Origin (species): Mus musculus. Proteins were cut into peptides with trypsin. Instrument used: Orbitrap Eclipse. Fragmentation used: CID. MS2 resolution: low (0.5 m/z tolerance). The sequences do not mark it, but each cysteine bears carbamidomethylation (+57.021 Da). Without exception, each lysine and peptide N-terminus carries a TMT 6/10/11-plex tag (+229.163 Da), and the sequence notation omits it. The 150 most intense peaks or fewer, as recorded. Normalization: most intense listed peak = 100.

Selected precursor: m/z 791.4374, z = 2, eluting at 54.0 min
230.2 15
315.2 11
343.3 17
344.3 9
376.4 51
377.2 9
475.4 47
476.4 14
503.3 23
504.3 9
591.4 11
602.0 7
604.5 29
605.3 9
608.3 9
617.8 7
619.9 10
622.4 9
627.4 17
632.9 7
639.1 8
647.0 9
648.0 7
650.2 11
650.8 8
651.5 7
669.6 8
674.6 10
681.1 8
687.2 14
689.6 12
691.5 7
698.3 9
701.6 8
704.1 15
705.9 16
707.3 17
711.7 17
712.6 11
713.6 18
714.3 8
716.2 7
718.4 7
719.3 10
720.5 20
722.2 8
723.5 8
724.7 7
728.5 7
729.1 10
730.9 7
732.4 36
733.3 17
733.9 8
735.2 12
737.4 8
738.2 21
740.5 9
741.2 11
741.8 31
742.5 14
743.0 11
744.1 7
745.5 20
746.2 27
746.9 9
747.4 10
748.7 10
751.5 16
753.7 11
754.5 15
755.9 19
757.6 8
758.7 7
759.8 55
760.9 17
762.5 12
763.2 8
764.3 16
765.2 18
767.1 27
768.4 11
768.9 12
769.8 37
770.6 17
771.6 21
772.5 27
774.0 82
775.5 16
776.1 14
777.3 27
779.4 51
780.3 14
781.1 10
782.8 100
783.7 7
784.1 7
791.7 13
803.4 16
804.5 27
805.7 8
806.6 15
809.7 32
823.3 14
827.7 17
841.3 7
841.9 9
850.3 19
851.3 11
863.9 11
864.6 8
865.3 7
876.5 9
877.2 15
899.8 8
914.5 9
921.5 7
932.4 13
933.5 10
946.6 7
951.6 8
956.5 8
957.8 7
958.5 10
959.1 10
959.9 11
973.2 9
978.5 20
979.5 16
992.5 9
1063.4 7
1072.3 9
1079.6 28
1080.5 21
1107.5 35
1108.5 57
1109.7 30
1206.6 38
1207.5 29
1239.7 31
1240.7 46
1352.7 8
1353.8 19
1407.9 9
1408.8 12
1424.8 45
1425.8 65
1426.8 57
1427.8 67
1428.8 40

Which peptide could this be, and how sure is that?
LCFEAQEVK
Confidence: 0.99

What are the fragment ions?
a(1): 315.2
b(1): 343.3
y(1): 376.4
y(1) M+1: 377.2
y(2): 475.4
y(2) M+1: 476.4
b(2): 503.3
b(2) M+1: 504.3
y(3): 604.5
y(3) M+1: 605.3
a(3): 622.4
b(3): 650.2
y(4): 732.4
y(4) M+1: 733.3
b(4): 779.4
b(4) M+1: 780.3
precursor-H2O++: 782.8
y(5): 803.4
y(6)-H2O: 914.5
y(6): 932.4
y(6) M+1: 933.5
b(6): 978.5
b(6) M+1: 979.5
y(7): 1079.6
y(7) M+1: 1080.5
b(7): 1107.5
b(8): 1206.6
b(8) M+1: 1207.5
y(8): 1239.7

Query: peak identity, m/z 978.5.
The annotation at m/z 978.5 is b(6), which stands for the first 6 residues (LCFEAQ), charge 1+.

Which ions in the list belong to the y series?
y1, y2, y3, y4, y5, y6, y7 and y8.

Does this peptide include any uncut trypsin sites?
Zero missed sites.

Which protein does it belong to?
Histone-lysine N-methyltransferase NSD2 (Nsd2, Q8BVE8), residues 98 to 106.